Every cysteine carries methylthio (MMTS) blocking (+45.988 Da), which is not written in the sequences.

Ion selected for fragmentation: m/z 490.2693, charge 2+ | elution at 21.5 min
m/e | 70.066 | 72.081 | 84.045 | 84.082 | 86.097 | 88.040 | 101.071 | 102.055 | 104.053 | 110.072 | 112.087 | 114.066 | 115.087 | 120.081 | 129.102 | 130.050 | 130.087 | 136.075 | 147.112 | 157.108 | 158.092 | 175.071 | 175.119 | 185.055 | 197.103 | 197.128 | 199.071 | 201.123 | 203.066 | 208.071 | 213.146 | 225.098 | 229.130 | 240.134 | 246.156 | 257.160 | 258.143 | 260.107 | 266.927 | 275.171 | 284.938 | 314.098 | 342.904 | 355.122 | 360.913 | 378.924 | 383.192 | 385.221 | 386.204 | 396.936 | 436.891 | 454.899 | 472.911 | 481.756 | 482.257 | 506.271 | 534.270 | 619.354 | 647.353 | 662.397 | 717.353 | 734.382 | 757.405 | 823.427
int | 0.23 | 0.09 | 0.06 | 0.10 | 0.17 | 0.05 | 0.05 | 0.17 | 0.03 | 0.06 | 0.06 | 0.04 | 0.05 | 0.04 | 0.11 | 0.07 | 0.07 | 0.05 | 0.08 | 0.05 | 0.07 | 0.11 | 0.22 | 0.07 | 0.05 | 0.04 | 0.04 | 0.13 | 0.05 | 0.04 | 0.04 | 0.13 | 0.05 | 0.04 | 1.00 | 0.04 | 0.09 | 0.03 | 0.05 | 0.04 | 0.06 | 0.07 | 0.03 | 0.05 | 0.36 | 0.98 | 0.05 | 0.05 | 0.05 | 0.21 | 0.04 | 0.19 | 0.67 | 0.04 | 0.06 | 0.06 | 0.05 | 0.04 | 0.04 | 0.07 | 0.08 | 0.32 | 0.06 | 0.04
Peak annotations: y1+ +R (175.119); y2+ +A (246.156); y7+ (823.427); b4+ (506.271); b5+ +I (619.354); b6+ +D (734.382); y1-H2O+ (157.108); y1-NH3+ (158.092); y2-NH3+ (229.130); b6-NH3+ (717.353); precursor-NH3++ (481.756); imm V (72.081); imm L/I (86.097); imm D (88.040); imm R-NH3 (112.087); imm Y (136.075)
Putative IDs: {"RSVYIDAR": "99%"}
Mods: none
Elemental formula: C42H70N14O13
Precursor mass error: -0.6 ppm
Share of listed intensity explained: 31%
Organism: Homo sapiens
Observed mass: 978.524 Da
Order taken from the database: S2-Y4

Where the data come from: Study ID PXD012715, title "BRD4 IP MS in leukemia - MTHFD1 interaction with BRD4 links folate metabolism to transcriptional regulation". The sample was sourced from Homo sapiens. Conditions of this sample: material: nuclear extract of leukemia cells; extract: BRD4 immunopurification, on-bead digest. Digestion of the proteins employed trypsin. Tandem mass spectra were obtained on Q Exactive by means of HCD fragmentation.